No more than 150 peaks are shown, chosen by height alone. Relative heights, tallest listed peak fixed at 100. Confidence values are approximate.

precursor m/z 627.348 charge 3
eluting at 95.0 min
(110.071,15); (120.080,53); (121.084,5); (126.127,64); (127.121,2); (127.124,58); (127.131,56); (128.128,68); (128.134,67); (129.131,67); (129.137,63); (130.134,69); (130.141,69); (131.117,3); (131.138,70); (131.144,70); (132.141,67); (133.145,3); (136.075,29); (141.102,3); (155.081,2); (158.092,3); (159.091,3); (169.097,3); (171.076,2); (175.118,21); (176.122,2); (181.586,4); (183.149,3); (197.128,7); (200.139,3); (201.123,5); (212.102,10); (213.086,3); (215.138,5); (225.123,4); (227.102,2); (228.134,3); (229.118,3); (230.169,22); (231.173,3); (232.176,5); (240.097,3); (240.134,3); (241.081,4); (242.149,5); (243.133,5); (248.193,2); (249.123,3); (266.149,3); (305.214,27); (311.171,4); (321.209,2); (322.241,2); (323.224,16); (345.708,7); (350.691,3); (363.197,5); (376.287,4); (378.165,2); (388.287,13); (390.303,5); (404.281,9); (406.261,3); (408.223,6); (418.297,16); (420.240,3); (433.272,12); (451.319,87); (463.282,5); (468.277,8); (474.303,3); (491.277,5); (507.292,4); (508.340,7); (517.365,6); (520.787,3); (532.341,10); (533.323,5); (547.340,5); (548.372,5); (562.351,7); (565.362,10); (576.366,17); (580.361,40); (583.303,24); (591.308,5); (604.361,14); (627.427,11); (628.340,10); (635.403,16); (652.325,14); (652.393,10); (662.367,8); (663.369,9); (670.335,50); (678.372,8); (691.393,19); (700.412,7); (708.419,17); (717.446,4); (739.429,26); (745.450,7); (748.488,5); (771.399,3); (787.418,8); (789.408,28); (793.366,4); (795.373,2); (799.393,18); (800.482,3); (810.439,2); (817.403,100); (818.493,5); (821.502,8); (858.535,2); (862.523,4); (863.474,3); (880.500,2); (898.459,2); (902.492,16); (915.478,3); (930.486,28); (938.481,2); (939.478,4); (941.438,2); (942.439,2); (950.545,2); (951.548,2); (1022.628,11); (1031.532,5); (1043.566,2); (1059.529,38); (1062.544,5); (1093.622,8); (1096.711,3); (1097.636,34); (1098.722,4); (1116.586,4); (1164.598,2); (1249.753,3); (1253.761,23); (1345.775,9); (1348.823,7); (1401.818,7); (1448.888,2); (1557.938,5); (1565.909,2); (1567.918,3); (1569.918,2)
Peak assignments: y1 451.319 | y2 580.361 | y3 708.419 | y4 821.502 | y5 950.545 | b1 468.277 | b2 583.303 | b3 670.335 | b4 817.403 | b5 930.486 | b6 1059.529 | y2-H2O 562.351 | y3-NH3 691.393 | y3-H2O++ 345.708 | b3-H2O 652.325 | b4-H2O 799.393 | a4 789.408 | a6 1031.532 | int. IE-CO 215.138 | int. IE-H2O 225.123 | int. LQ 242.149 | int. IE 243.133 | immonium F 120.080 | immonium Y 136.075 | cleaved tag 305.214 | tag reporter 126.127 | tag reporter 127.121 | tag reporter 127.124 | tag reporter 127.131 | tag reporter 128.128 | tag reporter 128.134 | tag reporter 129.131 | tag reporter 129.137 | tag reporter 130.134 | tag reporter 130.141 | tag reporter 131.138 | tag reporter 131.144 | tag reporter 132.141 | tag reporter 133.145 | immonium F isotope 121.084 | y5 isotope 951.548
Match: (tmtpro)-YDSFIELQEK(tmtpro) 99%
Elemental formula: C74[13C]14H136N14[15N]4O26; Theoretical neutral mass: 1879.0224 Da; Species: Mus musculus; Precursor neutral mass: 1879.022 Da
Probably mixed in: (tmtpro)-SALYYVDLSGGK(tmtpro), charge 3, m/z 627.69; its peaks: b2 463.282 | y2 508.340 | y3 565.362 | b3 576.366 | y4 652.393 | b4 739.429 | y6 880.500 | b5 902.492 | b7 1116.586

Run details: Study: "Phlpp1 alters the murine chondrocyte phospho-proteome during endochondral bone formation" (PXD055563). The sample was taken from Mus musculus. Experimental condition: material: chondrocytes; extract: total protein (unenriched); fraction: 02. The digestion used trypsin. These spectra were measured on Orbitrap Fusion Lumos.